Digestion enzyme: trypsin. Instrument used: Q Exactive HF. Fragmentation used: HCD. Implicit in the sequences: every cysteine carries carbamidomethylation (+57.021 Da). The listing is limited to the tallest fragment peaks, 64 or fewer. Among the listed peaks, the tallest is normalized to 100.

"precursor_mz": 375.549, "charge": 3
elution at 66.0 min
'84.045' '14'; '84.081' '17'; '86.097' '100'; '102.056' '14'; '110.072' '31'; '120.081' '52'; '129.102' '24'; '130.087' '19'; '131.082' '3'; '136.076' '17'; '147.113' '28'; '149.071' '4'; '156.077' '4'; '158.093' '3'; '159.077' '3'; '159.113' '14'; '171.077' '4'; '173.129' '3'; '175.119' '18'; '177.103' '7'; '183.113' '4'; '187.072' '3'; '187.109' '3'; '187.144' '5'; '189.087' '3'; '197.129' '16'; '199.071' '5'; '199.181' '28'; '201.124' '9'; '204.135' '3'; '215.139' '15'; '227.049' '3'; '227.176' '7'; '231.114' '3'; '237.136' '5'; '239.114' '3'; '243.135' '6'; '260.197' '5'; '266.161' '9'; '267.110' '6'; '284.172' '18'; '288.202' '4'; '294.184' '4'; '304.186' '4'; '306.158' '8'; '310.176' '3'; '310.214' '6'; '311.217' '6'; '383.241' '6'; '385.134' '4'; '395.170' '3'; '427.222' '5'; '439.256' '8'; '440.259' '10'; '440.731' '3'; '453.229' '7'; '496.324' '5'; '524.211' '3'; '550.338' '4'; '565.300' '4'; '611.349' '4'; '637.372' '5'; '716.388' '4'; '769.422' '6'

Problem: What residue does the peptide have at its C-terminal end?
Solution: Lysine, written K.

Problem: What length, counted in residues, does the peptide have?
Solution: Residue count: 10.

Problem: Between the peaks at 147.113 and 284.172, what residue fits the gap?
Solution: A gap of 137.059 fits histidine (H), residue mass 137.059.

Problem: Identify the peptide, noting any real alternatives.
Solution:
  LLESADLVHK (99%)

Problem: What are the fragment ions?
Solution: y1 = 147.113 | y2 = 284.172 | y3 = 383.241 | y4 = 496.324 | y5 = 611.349 | y7 = 769.422 | b2 = 227.176 | y1-H2O = 129.102 | y1-NH3 = 130.087 | y2-H2O = 266.161 | y8-H2O^2+ = 440.731 | a2 = 199.181 | immonium E-H2O = 84.045 | immonium K-NH3 = 84.081 | immonium L/I = 86.097 | immonium E = 102.056 | immonium H = 110.072

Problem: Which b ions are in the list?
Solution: b2.

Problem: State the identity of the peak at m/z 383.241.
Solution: The signal at m/z 383.241 is annotated y3: the last 3 residues (VHK), charge 1+.

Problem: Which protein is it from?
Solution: Exocyst complex component 5 (sec-10, Q18406, Caenorhabditis elegans), residues 114 to 123.

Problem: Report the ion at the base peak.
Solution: The annotation at m/z 86.097 is immonium L/I, which stands for the immonium ion of leucine or isoleucine.